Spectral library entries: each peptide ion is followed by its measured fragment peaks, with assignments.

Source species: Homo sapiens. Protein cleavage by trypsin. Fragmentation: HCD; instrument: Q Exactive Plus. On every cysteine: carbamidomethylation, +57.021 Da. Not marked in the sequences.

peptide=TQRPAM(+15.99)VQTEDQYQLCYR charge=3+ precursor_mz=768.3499
101.071(407) "immonium Q"
102.055(194) "immonium E"
110.072(338)
120.081(348)
129.102(617)
130.087(232)
136.076(594) "immonium Y"
147.113(452)
175.119(598) "y1"
212.103(163) "b2-H2O"
213.087(169) "b2-NH3"
221.129(171)
228.135(146) "internal VQ"
230.115(236) "b2"
231.097(147) "internal TE"
244.093(195) "internal DQ"
247.109(145) "internal M(+15.99)V"
248.161(242)
249.124(210)
271.129(193)
292.130(192) "internal QY"
316.133(157) "internal PAM(+15.99)"
318.145(145)
338.183(319) "y2"
346.124(136) "internal TED"
351.173(513) "b6^2"
385.218(378)
386.216(555) "b3"
397.173(213)
400.707(177) "b7^2"
464.737(158) "b8^2"
498.212(731) "y3"
506.745(170) "b9-NH3^2"
515.260(138) "b9^2"
554.304(230) "b5"
558.308(620)
611.296(999) "y4"
637.335(152)
701.342(696) "b6"
702.336(240)
703.361(166)
704.381(414)
722.328(215) "y5-NH3"
727.842(156)
732.362(133)
739.356(999) "y5"
760.343(152)
772.414(294) "a7"
800.411(525) "b7"
846.418(141)
848.447(243)
864.459(165)
902.418(950) "y6"
928.469(355) "b8"
1013.449(293) "y7-NH3"
1030.479(471) "y7"
1115.608(792)
1145.505(592) "y8"
1273.562(133)
1274.559(381) "y9"
1275.539(183)
1289.654(166)
1375.610(317) "y10"
1376.577(202)
Confidence: 90%

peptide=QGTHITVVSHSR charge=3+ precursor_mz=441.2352
101.071(123) "a1"
110.072(999) "immonium H"
114.092(460)
115.087(48)
120.081(107)
127.087(52)
129.102(679)
130.065(48)
130.086(151)
136.076(157)
147.113(168)
158.093(51) "a2"
159.092(180)
166.061(49)
173.129(67) "internal TV-CO"
174.992(122)
175.119(234) "y1"
200.109(116) "y3^2"
201.123(69) "internal TV"
223.156(47) "internal HI-CO"
225.099(123) "internal SH"
239.113(79) "internal TH"
243.625(120) "y4^2"
248.160(66)
251.047(487)
251.150(86) "internal HI"
252.997(68)
260.137(66) "b5-H2O^2"
262.151(148) "y2"
296.135(62) "internal GTH"
301.656(136)
302.151(76)
310.662(77) "b6-H2O^2"
363.824(177)
378.188(66)
379.170(84)
384.165(56)
399.210(241) "y3"
406.181(219) "b4-H2O"
407.162(171)
412.159(100)
435.560(74) "prec-NH3^3"
454.275(82)
469.214(49) "y4-NH3"
486.242(824) "y4"
490.279(87)
492.256(102)
507.301(148)
508.310(49)
520.252(190) "b5-NH3"
529.275(123)
585.310(448) "y5"
603.288(264)
621.296(190) "b6-NH3"
665.355(57)
684.378(177) "y6"
697.339(66)
702.355(166)
715.350(113)
719.376(51)
720.371(76) "b7-NH3"
785.427(202) "y7"
814.408(55)
898.504(49) "y8"
Confidence: 99%

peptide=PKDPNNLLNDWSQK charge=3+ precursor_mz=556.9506
101.071(141) "immonium Q"
110.072(327)
120.081(684)
127.087(160)
129.102(685) "y1-H2O"
130.065(117)
130.086(278) "y1-NH3"
136.076(776)
147.113(483) "y1"
155.081(121)
159.092(370) "immonium W"
175.119(219)
180.102(251)
185.165(258)
199.180(135)
200.139(113) "internal NL-CO"
201.123(146)
212.103(155) "internal PN"
216.098(112) "internal SQ"
226.155(131) "b2"
228.134(110) "internal NL"
249.160(508)
257.161(112) "y2-H2O"
258.144(230) "y2-NH3"
261.127(164)
262.140(373)
267.149(159)
275.171(117) "y2"
277.155(121)
316.637(254)
325.150(275) "b6-NH3^2"
326.141(139)
333.662(107) "b6^2"
341.182(193) "b3"
345.179(117) "y3-NH3"
350.669(114)
359.182(294)
362.203(556) "y3"
367.695(288)
373.180(420)
376.207(158)
381.692(343) "b7-NH3^2"
390.207(146) "b7^2"
416.154(176) "internal NDW"
511.324(285)
535.206(117)
548.283(465) "y4"
552.281(143) "b5"
607.320(536)
620.344(113)
648.302(151)
649.294(234) "b6-NH3"
663.309(216) "y5"
665.354(147)
666.320(330) "b6"
690.380(163)
760.323(213) "y6-NH3"
762.381(148) "b7-NH3"
777.352(999) "y6"
779.406(299) "b7"
837.449(353)
852.523(134)
890.437(694) "y7"
899.462(139)
Confidence: 99%